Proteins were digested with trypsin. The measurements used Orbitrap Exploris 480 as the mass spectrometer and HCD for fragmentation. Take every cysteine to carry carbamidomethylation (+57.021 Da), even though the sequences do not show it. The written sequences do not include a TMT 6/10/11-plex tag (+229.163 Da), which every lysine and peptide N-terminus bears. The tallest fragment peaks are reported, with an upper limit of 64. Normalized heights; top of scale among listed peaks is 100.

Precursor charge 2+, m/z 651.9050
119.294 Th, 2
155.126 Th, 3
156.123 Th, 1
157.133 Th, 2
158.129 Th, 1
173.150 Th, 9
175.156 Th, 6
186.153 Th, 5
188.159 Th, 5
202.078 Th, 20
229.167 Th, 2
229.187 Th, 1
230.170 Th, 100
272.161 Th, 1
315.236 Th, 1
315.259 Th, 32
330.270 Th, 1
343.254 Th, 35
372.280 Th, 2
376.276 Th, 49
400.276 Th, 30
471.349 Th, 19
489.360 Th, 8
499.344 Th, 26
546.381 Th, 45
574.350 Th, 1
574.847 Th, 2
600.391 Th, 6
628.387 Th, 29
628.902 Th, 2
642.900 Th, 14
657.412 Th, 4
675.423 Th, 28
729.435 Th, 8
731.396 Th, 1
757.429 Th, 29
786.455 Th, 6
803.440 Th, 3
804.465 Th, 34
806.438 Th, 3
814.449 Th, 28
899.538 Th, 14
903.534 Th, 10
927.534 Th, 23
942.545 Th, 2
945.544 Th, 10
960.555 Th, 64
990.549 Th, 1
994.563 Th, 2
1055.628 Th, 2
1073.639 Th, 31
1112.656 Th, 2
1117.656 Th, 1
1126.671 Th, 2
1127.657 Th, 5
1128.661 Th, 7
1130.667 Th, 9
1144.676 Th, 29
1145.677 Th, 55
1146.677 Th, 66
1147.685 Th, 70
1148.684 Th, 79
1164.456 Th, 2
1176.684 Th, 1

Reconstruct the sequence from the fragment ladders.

The 2+ precursor ion, m/z 651.9050, has neutral mass 1301.795 Da.

The y ions, taken from the C-terminus, build up from water plus a proton (19.018):
y1 376.276: +357.258 = K(+229.16)
y2 489.360: +113.084 = L/I
y3 546.381: +57.021 = G
y4 675.423: +129.042 = E
y5 804.465: +129.042 = E
y6 903.534: +99.069 = V
y7 960.555: +57.021 = G
From: last y ion; to: whole peptide (MH+); difference: 342.25 = L/I with the terminal +229.16

b ions in order from the N-terminus, measured from a proton (1.007):
b1 343.254: +342.247 = L/I with the terminal +229.16
b2 400.276: +57.022 = G
b3 499.344: +99.068 = V
b4 628.387: +129.043 = E
b5 757.429: +129.042 = E
b6 814.449: +57.020 = G
b7 927.534: +113.085 = L/I
Going from the last b ion to the whole peptide (MH+ minus water): 357.26 = K(+229.16)

So the match is LGVEEGIK, and its mass works out to 1301.796 Da. The steps do not tell L from I, so the letters chosen there are not shown by the ladders.

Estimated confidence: 0.99
Fragment ions: tag ion = 230.170 | y7+ = 960.555 | y1+ = 376.276 | y3+ = 546.381 | b1+ = 343.254 | y5+ = 804.465 | a1+ = 315.259 | b2+ = 400.276 | b4+ = 628.387 | b5+ = 757.429 | y4+ = 675.423 | b6+ = 814.449 | b3+ = 499.344 | b7+ = 927.534 | a3+ = 471.349 | p-H2O++ = 642.900 | a7+ = 899.538 | y6+ = 903.534 | y2+ = 489.360 | a5+ = 729.435 | y5-H2O+ = 786.455 | a4+ = 600.391 | y4-H2O+ = 657.412 | y7-H2O+ = 942.545 | a2+ = 372.280